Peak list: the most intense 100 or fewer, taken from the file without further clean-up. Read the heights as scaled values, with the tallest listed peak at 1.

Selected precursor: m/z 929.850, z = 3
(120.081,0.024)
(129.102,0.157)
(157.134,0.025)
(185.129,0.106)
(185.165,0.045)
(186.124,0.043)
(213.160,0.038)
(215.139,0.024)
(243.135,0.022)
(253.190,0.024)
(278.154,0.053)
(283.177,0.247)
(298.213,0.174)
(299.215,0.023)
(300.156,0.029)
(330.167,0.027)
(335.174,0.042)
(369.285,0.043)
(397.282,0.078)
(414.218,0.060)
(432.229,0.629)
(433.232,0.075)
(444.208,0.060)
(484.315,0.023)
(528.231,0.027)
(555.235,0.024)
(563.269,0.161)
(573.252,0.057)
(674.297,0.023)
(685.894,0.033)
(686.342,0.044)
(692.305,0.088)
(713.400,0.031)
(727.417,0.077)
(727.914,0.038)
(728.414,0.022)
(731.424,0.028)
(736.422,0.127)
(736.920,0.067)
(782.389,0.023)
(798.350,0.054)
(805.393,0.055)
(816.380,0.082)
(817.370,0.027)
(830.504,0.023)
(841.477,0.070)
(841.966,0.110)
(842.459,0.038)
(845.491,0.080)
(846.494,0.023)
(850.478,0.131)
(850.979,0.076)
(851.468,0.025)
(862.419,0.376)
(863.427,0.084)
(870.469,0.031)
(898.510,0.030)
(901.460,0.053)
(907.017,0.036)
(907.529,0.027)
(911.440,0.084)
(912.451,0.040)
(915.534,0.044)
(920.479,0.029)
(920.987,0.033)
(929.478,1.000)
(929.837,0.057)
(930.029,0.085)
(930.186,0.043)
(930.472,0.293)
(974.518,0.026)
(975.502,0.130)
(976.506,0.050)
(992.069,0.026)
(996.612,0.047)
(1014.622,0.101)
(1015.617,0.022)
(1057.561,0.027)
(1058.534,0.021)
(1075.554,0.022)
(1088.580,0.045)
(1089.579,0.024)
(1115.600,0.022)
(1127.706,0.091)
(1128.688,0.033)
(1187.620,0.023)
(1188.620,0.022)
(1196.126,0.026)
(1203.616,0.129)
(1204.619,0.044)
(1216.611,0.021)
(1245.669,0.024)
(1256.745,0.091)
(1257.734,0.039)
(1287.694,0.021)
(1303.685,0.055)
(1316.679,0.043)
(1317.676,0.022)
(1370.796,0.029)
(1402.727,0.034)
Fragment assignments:
y2 +KM: 278.154
y3 +G: 335.174
y4 +P: 432.229
y5 +M: 563.269
y6 +E: 692.305
y7 +I: 805.393
y8 +G: 862.419
y9 +L: 975.502
y10 +L: 1088.580
y11 +D: 1203.616
y12 +L: 1316.679
y22^2: 1196.126
y23^2 +V: 1245.669
b2 +LA: 185.129
b3 +I: 298.213
b4 +V: 397.282
b5 +S: 484.315
b9: 915.534
b10 +V: 1014.622
b11 +L: 1127.706
b12 +E: 1256.745
b13 +N: 1370.796
b13^2: 685.894
b14^2 +T: 736.422
b16^2 +LD: 850.478
b17^2 +L: 907.017
b19^2 +LG: 992.069
y4-H2O: 414.218
y6-H2O: 674.297
b9-NH3: 898.510
b10-H2O: 996.612
b14-H2O^2: 727.417
b16-H2O^2: 841.477
b16-NH3^2: 841.966
a2: 157.134
a4: 369.285
int IV-CO: 185.165
int GK: 186.124
int IV: 213.160
int TL: 215.139
int LE: 243.135
int PGK: 283.177
int GIE: 300.156
int TLD: 330.167
int NTLD: 444.208
b3+i: 299.215
y4+i: 433.232
b14-H2O^2+i: 727.914
b14-H2O^2+2i: 728.414
b14^2+i: 736.920
b16^2+i: 850.979
y8+i: 863.427
y9+i: 976.506
b10+i: 1015.617
y10+i: 1089.579
y11+i: 1204.619
y12+i: 1317.676
Proposed peptide: LAIVSTTKTVLENTLDLLGIEMPGKM, firm
PTMs: none
Formula: C123H215N29O39S2
Theoretical neutral mass: 2786.5173 Da
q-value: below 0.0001
Source protein: Arginine--tRNA ligase (argS, Q6LYG5)
Protein positions: 541-566
Residues the ladder does not order: L1-A2, T6-T9, K25-M26

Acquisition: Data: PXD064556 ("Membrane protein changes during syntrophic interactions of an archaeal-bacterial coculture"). Species in the dataset: Nitratidesulfovibrio vulgaris str. Hildenborough and Methanococcus maripaludis S2. Recorded for this sample: treatment: monoculture; material: whole cells; medium: CCMA medium, anaerobic, 37 °C; time: stationary phase. The digestion used trypsin. Fragment spectra were generated by HCD and measured on Orbitrap Exploris 480.